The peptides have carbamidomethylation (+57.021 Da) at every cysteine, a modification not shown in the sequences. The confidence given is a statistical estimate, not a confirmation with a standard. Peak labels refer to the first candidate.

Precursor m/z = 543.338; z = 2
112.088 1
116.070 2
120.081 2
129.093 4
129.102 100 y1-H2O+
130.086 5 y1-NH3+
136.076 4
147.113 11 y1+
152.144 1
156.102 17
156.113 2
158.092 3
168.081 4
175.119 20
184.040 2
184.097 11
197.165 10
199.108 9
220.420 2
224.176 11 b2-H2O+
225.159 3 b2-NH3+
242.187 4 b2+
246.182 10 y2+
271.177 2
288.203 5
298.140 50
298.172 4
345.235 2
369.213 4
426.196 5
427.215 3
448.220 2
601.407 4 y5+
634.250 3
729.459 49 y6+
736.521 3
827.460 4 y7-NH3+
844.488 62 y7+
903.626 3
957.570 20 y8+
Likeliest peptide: KLDQKNIVK (confidence 99%)
Modifications: none
Theoretical neutral mass: 1084.6604 Da
Explained intensity: 61%
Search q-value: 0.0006
Measured neutral mass: 1084.661 Da
Residues the ladder does not order: K5-I7

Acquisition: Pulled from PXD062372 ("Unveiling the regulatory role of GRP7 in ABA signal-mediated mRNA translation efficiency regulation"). The sample was taken from Arabidopsis thaliana. The sample: material: seedlings, 3 days old; strain: Col-0; genotype: wild type (no FLAG tag); extract: anti-FLAG immunoprecipitate; method: in-gel digest, nanoLC-MS/MS Q Exactive. Proteolysis was carried out with trypsin. Peptides were fragmented with HCD.